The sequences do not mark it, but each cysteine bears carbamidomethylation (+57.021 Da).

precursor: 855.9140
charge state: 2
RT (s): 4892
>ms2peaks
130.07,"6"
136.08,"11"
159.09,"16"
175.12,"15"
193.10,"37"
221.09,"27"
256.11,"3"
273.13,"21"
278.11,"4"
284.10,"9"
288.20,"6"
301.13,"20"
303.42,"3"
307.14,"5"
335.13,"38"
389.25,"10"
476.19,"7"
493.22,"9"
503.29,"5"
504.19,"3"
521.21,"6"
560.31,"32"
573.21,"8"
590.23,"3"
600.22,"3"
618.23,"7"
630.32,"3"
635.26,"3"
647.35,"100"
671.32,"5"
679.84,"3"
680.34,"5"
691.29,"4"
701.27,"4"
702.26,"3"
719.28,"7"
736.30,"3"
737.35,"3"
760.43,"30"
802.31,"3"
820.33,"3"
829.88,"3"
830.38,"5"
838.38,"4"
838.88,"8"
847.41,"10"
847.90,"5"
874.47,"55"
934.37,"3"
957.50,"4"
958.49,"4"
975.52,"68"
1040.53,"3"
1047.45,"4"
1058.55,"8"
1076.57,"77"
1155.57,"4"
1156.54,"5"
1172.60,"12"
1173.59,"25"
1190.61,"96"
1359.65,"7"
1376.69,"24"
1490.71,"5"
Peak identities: 175.12 y1 +R; 288.20 y2 +L; 389.25 y3 +T; 503.29 y4 +N; 560.31 y5 +G; 647.35 y6 +S; 760.43 y7 +I; 874.47 y8 +N; 975.52 y9 +T; 1076.57 y10 +T; 1190.61 y11 +N; 1376.69 y12 +W; 221.09 b2 +GY; 335.13 b3 +N; 521.21 b4 +W; 635.26 b5 +N; 736.30 b6 +T; 630.32 y6-NH3; 957.50 y9-H2O; 958.49 y9-NH3; 1058.55 y10-H2O; 1172.60 y11-H2O; 1173.59 y11-NH3; 679.84 y12-H2O++; 680.34 y12-NH3++; 737.35 y13-NH3++; 504.19 b4-NH3; 618.23 b5-NH3; 719.28 b6-NH3; 934.37 b8-NH3; 1047.45 b9-NH3; 193.10 a2; 307.14 a3; 493.22 a4; 273.13 int. NW-CO; 278.11 int. YN; 301.13 int. NW; 136.08 imm(Y); 159.09 imm(W)
Putative peptide: GYNWNTTNISGNTLR
Chance of being right: 99%
Alternative assignments: n/a
Modifications: none | Monoisotopic mass: 1709.8121 Da | Error: +0.8 ppm | Matched intensity: 87% | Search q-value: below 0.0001 | Species: Bacillus atrophaeus | Precursor neutral mass: 1709.813 Da

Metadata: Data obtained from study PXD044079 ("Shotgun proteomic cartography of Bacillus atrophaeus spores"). Sample species: Bacillus atrophaeus ATCC 9372. Recorded for this sample: strain: ATCC 9372; material: spores; extract: SDS-PAGE single band, trypsin digest. Protease used: trypsin. MS instrument: Q Exactive HF.